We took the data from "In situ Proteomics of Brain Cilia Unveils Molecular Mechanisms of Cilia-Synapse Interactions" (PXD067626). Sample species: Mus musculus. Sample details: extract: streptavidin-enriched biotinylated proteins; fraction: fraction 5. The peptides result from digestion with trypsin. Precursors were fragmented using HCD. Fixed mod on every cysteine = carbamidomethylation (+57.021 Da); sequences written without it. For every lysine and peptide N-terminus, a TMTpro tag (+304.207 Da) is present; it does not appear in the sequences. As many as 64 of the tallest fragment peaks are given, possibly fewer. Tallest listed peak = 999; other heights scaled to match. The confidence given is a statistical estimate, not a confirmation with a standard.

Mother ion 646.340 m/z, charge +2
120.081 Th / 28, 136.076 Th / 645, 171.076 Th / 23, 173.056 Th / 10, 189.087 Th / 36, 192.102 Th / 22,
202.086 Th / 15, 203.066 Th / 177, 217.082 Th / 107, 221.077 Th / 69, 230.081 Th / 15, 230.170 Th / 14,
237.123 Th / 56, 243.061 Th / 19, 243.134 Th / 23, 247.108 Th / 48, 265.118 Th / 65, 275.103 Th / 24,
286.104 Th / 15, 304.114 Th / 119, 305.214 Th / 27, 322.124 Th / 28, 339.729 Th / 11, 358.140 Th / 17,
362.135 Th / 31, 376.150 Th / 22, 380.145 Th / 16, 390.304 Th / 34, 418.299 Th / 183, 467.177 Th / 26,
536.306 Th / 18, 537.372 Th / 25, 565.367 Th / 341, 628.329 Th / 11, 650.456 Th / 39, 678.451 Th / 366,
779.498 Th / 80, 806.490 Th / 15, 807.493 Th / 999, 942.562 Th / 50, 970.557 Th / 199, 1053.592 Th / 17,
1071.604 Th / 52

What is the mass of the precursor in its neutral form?
Take the m/z, subtract 1.00728, multiply what remains by 2, and you get 1290.665 Da.

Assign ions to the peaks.
ion	m/z
b(4)	807.493
immonium Y	136.076
b(3)	678.451
b(2)	565.367
b(5)	970.557
b(1)	418.299
y(2)-H2O	203.066
y(3)-H2O	304.114
internal TD	217.082
a(4)	779.498
y(2)	221.077
internal YT	265.118
internal YT-CO	237.123
b(6)	1071.604
a(5)	942.562
internal YT-H2O	247.108
a(3)	650.456
internal TD-CO	189.087
a(1)	390.304
internal YTD-H2O	362.135
immonium F	120.081
y(3)	322.124
whole tag	305.214
y(4)-H2O	467.177
a(2)	537.372
internal LE	243.134
b(6)-H2O	1053.592
internal YTD	380.145

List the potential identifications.
LFLEYTDS - very high, 99%

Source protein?
Glutathione S-transferase Mu 7 (Gstm7, Q80W21), residues 19 to 26.

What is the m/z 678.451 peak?
mz=678.451; ion=b(3); description=the first 3 residues (LFL), charge 1+

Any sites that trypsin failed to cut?
It has none.

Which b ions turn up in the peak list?
b1, b2, b3, b4, b5 and b6.